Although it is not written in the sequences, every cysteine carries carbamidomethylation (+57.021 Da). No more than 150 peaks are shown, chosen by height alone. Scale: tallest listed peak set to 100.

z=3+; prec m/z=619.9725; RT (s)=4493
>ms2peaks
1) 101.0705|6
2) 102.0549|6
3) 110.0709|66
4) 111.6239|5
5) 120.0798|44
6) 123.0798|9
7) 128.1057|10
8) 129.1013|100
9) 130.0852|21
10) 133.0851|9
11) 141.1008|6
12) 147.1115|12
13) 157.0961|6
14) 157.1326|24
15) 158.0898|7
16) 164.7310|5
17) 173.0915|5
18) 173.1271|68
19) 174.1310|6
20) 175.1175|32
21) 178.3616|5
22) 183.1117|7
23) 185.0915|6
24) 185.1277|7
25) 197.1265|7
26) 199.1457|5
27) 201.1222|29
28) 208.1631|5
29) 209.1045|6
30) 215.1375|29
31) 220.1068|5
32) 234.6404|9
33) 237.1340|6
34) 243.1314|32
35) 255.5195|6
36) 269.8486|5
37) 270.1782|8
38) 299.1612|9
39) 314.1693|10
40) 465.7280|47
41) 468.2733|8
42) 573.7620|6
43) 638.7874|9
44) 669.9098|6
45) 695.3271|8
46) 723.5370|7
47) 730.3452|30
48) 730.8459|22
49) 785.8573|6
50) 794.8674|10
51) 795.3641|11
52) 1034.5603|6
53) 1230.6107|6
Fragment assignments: 102.0549 is Imm-E; 110.0709 is Imm-H; 120.0798 is Imm-F; 129.1013 is a2; 157.0961 is b2; 157.1326 is internal-AI-CO; 158.0898 is y1-NH3; 175.1175 is y1; 185.1277 is internal-AI; 215.1375 is internal-LE-CO; 234.6404 is y3++; 243.1314 is internal-LE; 270.1782 is b3; 299.1612 is y4++; 314.1693 is internal-LEA; 465.7280 is y7++; 468.2733 is y3; 573.7620 is y9++; 730.3452 is y12++; 730.8459 is y12++ isotope; 785.8573 is y13-H2O++; 794.8674 is y13++; 795.3641 is y13++ isotope
Assignment: GVLEAIETDFADEHRR
Probability correct: 0.99
Alternative assignments: none close
Modified residues: none | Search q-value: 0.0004 | Order taken from the database: G1-V2, A5-E7, T8-D9, F10-D12, H14-R15

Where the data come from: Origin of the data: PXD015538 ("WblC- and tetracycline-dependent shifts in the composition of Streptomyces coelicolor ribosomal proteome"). Derived from Streptomyces coelicolor A3(2). Sample details: strain: A3(2); material: 70S ribosome fraction; genotype: wblC deletion mutant; treatment: tetracycline; dose: 0.25 µg/ml; time: 2 h. Cleaved with trypsin. How were the spectra acquired? On Q Exactive, using HCD.